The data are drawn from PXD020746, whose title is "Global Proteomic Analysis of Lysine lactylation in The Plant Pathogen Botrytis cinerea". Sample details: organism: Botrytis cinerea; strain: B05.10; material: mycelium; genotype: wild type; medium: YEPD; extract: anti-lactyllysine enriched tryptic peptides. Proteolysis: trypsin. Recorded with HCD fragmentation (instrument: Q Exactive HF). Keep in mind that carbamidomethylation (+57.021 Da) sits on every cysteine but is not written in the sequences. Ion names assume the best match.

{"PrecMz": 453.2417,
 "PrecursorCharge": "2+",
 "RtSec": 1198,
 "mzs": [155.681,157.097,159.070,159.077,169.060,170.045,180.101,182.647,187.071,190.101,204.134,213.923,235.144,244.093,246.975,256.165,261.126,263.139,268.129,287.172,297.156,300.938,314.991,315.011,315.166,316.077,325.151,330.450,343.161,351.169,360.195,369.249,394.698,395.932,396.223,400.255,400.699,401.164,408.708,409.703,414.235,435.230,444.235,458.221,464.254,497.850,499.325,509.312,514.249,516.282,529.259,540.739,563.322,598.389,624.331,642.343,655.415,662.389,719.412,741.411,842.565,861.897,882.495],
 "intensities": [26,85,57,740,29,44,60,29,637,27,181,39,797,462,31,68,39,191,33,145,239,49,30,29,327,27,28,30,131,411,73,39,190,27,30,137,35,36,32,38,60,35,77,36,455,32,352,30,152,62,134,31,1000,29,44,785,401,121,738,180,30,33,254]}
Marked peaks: 204.134 = y_2; 351.169 = y_3; 464.254 = y_4; 563.322 = y_5; 662.389 = y_6; 719.412 = y_7; 187.071 = b_2; 244.093 = b_3; 343.161 = b_4; 287.172 = y_3-CH4SO; 400.255 = y_4-CH4SO; 499.325 = y_5-CH4SO; 598.389 = y_6-CH4SO; 655.415 = y_7-CH4SO; 169.060 = b_2-H2O; 325.151 = b_4-H2O; 159.077 = a_2; 315.166 = a_4; 444.235 = precursor-H2O++; 157.097 = GV internal; 256.165 = GVV internal; 261.126 = LM[+15.9949] internal; 360.195 = VLM[+15.9949] internal; 369.249 = GVVL internal
Call: GEGVVLM[+15.9949]GK [near certain]
Mods: oxidation on M7 | Calculated monoisotopic mass: 904.4688 Da | Mass error: +0.0 ppm | Intensity explained: 62% | Bonds covered: 6 of 8 | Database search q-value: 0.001 | Stretches of unproven order: G1-E2, G8-K9